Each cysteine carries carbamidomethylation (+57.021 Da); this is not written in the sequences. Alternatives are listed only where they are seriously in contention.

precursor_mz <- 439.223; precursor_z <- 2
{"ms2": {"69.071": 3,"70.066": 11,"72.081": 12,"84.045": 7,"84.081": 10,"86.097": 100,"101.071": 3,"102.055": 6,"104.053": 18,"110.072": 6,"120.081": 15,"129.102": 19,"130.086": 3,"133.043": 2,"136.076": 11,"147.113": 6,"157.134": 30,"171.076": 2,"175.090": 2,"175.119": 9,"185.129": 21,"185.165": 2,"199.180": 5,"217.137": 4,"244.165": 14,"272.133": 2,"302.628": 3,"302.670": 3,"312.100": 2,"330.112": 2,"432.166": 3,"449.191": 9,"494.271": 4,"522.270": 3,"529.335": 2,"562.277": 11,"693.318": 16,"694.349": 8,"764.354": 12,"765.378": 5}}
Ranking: {"IAMLCNR": "99%"}
Monoisotopic mass: 876.4310 Da
Explained intensity: 57%
Backbone bonds with an ion: 5 of 6
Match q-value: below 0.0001
Species: Echinococcus multilocularis
Precursor neutral mass: 876.431 Da
Order not shown by the fragments: C5-N6
Marked peaks: y1+ at 175.119 | y3+ at 449.191 | y4+ at 562.277 | y5+ at 693.318 | y6+ at 764.354 | b2+ at 185.129 | y2-NH3+ at 272.133 | y3-NH3+ at 432.166 | a2+ at 157.134 | imm. L/I at 86.097 | imm. M at 104.053 | imm. C(cam) at 133.043

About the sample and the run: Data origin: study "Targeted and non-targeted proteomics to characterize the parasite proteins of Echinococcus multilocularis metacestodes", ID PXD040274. This sample is of Echinococcus multilocularis origin. Conditions of this sample: material: metacestode vesicle tissue; method: nanoLC C18, Q Exactive, data-dependent label-free. Digestion enzyme: trypsin. The technique used to fragment the peptides was HCD.